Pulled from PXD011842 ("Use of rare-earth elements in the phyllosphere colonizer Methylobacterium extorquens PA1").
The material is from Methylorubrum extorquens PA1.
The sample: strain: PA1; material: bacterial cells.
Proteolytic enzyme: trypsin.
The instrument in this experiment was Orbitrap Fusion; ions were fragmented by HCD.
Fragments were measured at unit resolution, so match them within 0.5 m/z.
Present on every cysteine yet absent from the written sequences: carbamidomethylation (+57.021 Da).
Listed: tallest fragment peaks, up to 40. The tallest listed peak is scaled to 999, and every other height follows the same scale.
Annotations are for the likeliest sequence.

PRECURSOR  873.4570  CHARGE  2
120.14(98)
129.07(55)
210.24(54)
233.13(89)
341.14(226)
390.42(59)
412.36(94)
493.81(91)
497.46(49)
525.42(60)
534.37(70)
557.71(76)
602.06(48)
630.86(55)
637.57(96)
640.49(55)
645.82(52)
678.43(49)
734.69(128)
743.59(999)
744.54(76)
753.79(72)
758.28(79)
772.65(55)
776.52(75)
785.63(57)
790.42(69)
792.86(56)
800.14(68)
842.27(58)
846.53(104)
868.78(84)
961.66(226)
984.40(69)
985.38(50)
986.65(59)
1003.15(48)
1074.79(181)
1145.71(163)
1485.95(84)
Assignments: y4+ 390.42 | y12++ 637.57 | y14-H2O++ or b14-NH3++ 734.69 | y14++ 743.59 | b7+ 785.63 | y15++ 800.14 | y8+ 846.53 | y9+ 961.66 | y10+ 1074.79 | y11+ 1145.71 | y14+ 1485.95
Sequences that fit:
- FLPDKAIDLVDEAGSR | 0.99
PTMs: none
Theoretical neutral mass: 1744.8996 Da
Precursor mass error: -0.1 ppm
Matched intensity: 51%
Bond coverage: 8 of 15
From protein: Chaperone protein ClpB (clpB, B7L2I0)
Order not shown by the fragments: P3-D4, L9-E12, A13-R16